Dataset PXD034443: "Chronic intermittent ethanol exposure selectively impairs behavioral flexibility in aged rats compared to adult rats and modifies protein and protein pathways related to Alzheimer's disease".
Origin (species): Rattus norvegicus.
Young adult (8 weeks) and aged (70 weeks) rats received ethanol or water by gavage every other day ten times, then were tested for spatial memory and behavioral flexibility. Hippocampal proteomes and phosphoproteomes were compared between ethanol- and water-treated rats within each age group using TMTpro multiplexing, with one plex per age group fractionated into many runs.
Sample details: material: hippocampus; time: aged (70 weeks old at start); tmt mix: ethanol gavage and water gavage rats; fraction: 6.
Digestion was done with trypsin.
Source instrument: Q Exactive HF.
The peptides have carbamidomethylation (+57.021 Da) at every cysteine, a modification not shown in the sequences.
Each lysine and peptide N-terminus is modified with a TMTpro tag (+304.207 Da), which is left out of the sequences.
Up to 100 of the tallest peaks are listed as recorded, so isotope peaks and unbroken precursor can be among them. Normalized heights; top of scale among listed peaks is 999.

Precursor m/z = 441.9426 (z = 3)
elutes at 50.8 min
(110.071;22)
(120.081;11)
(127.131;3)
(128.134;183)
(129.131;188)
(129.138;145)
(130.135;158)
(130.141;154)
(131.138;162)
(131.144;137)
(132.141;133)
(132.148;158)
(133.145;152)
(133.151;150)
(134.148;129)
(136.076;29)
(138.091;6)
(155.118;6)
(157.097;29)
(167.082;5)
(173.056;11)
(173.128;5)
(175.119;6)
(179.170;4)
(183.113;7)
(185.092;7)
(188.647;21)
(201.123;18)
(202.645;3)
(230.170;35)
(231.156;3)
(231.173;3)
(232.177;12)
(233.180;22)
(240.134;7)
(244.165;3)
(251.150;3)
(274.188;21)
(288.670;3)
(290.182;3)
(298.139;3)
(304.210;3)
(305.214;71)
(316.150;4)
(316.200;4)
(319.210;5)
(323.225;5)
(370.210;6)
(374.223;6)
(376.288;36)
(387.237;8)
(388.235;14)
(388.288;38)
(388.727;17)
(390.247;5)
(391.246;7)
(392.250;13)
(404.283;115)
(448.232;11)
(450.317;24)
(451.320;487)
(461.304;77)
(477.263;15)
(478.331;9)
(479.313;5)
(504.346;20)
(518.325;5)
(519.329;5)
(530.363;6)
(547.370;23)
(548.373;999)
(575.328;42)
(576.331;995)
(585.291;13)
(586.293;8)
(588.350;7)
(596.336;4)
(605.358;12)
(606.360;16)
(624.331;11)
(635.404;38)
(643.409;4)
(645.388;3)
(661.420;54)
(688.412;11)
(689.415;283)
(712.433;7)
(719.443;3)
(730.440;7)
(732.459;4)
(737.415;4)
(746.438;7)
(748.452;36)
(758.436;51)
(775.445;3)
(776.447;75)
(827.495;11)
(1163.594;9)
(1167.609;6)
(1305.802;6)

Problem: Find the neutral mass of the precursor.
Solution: The expression (m/z − 1.00728) × 3 evaluates to 1322.806 Da.

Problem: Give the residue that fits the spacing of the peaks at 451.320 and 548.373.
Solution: The gap comes to 97.053. The residue that fits is proline (P), residue mass 97.053.

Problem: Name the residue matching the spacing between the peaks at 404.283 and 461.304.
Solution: The gap comes to 57.021. The residue that fits is glycine (G), residue mass 57.021.

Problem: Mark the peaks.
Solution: y1 +K 451.32 | y2 +P 548.37 | y3 +S 635.40 | b1 +V 404.28 | b2 +G 461.30 | b3 +D 576.33 | b4 +L 689.42 | b5 +S 776.45 | y2-H2O 530.36 | b5-H2O 758.44 | a1 376.29 | a4 661.42 | a5 748.45 | internal-SP-CO 157.10 | internal-SP-H2O 167.08 | internal-GD 173.06 | internal-LS-CO 173.13 | internal-LS-H2O 183.11 | internal-SP 185.09 | internal-LS 201.12 | internal-DLS-H2O 298.14 | internal-DLS 316.15 | cleaved tag 305.21 | reporter 127.13 | reporter 128.13 | reporter 129.13 | reporter 129.14 | reporter 130.14 | reporter 130.14 | reporter 131.14 | reporter 131.14 | reporter 132.14 | reporter 132.15 | reporter 133.15 | reporter 133.15 | reporter 134.15

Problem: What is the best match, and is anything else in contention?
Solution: {"VGDLSPK": "99%"}